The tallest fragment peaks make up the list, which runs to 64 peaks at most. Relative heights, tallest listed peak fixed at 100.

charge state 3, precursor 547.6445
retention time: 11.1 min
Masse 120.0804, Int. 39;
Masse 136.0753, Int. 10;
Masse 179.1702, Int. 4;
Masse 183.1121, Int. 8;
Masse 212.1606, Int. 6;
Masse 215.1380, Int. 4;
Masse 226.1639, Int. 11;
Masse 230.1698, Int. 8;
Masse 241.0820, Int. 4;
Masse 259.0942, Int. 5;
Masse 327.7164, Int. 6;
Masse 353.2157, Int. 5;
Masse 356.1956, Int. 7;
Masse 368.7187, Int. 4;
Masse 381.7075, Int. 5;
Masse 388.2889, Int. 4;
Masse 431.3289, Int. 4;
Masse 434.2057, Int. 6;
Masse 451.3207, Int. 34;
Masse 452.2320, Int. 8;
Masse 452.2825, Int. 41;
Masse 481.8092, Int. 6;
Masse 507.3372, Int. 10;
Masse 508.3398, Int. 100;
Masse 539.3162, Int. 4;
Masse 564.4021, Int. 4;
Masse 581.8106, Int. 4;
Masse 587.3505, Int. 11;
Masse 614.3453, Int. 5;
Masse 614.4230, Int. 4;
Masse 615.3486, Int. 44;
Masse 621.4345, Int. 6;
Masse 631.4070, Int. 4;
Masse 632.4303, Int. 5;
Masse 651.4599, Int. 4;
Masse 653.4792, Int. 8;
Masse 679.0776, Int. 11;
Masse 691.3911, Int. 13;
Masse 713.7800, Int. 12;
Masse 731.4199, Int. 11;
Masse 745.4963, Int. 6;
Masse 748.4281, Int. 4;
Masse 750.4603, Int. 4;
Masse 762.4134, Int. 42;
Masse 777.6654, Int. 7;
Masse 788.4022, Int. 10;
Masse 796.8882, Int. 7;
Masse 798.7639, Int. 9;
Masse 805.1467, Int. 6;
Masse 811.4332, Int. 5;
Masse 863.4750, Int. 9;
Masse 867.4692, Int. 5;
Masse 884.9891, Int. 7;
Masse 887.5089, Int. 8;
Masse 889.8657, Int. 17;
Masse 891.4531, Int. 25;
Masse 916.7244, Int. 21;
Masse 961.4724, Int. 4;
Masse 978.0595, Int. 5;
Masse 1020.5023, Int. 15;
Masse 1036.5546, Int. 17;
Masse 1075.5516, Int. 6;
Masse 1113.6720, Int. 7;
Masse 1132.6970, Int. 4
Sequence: (tmtpro)-FYFEELGK(tmtpro) - 99%
Mods: a TMTpro tag on the N-terminus and a TMTpro tag on K8
Elemental formula: C67[13C]14H119N11[15N]4O20
Monoisotopic mass: 1639.9107 Da
Mass error: +0.6 ppm
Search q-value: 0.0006
Taxon: Homo sapiens
Assigned peaks: 120.08 (immonium F), 136.08 (immonium Y), 226.16 (y(1)^2), 241.08 (internal EE-H2O), 259.09 (internal EE), 451.32 (y(1)), 452.28 (b(1)), 508.34 (y(2)), 587.35 (a(2)), 615.35 (b(2)), 621.43 (y(3)), 750.46 (y(4)), 762.41 (b(3)), 891.45 (b(4)), 1020.50 (b(5))

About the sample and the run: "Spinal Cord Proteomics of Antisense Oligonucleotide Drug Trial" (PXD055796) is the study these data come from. organism=Homo sapiens. The sample: run type: fraction series; material: spinal cord tissue; extract: high-pH reversed-phase peptide fraction; fraction: 05. Enzyme: trypsin. The fragmentation method was HCD, and the measurements were made on Orbitrap Astral.